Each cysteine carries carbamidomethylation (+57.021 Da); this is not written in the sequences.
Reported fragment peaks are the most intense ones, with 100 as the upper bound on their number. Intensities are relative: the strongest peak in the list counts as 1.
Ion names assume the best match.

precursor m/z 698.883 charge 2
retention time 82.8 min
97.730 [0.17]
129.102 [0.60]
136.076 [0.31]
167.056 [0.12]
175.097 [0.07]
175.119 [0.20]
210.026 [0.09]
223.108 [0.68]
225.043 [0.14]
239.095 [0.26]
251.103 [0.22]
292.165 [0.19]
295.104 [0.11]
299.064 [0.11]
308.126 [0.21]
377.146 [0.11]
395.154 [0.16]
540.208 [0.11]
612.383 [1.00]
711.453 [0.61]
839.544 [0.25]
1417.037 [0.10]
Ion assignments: 175.119 = y1+, 612.383 = y5+, 711.453 = y6+, 839.544 = y7+, 251.103 = b2+, 308.126 = b3+, 395.154 = b4+, 377.146 = b4-H2O+, 540.208 = b5-H2O+, 223.108 = a2+, 292.165 = YK internal, 136.076 = imm Y
Proposed sequence: SYGSYKVPLNLR
How sure: firm
Modifications: none
Chemical formula: C64H101N17O18
Cleavages seen: 7 of 11
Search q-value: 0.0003
Protein: Large ribosomal subunit protein bL9c (CHLRE_06g307950v5, A0A2K3DRF9)
Protein positions: 237-248
Species: Chlamydomonas reinhardtii
Measured neutral mass: 1395.751 Da
Stretches of unproven order: S1-Y2, P8-L11

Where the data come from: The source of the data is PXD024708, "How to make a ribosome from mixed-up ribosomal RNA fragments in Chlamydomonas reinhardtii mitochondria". The sample is from Chlamydomonas reinhardtii. Digestion was done with trypsin. Spectrometer: Q Exactive.